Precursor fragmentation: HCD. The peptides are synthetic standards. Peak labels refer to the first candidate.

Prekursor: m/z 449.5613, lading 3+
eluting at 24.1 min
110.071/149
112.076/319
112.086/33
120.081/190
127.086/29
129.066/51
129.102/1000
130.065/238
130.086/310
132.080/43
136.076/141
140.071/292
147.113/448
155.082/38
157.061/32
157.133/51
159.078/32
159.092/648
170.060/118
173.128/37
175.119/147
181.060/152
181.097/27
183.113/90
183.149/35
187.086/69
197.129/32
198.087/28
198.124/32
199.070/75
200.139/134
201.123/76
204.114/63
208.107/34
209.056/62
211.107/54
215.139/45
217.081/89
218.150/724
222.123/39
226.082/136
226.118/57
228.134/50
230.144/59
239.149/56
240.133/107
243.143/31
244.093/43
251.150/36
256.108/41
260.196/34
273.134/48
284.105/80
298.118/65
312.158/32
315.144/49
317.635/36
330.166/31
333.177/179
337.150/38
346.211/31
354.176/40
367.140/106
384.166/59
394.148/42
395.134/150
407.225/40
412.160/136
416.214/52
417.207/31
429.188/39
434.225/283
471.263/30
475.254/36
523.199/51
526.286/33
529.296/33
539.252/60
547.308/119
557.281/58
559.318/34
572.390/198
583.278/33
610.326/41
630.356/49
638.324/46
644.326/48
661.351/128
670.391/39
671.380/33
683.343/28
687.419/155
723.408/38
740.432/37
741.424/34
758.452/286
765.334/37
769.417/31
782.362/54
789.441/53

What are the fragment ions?
y1 +K	147.113
y2 +A	218.150
y3 +D	333.177
y4 +T	434.225
y5 +L	547.308
y6 +N	661.351
y7 +K	789.441
b2 +EN	244.093
y1-H2O	129.102
y1-NH3	130.086
y2-H2O	200.139
y2-NH3	201.123
y4-H2O	416.214
y5-H2O	529.296
y6-NH3	644.326
b2-H2O	226.082
b3-H2O	412.160
b6-H2O	782.362
int. LTD-H2O	312.158
int. LTD	330.166
int. NWQ	429.188
int. NWQK	557.281
Imm-W	159.092

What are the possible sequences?
ENWQKNLTDAK (confident, 99%)

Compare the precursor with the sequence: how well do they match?
theoretical_mz=449.5615; error=-0.4 ppm.

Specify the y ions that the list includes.
y1, y2, y3, y4, y5, y6 and y7.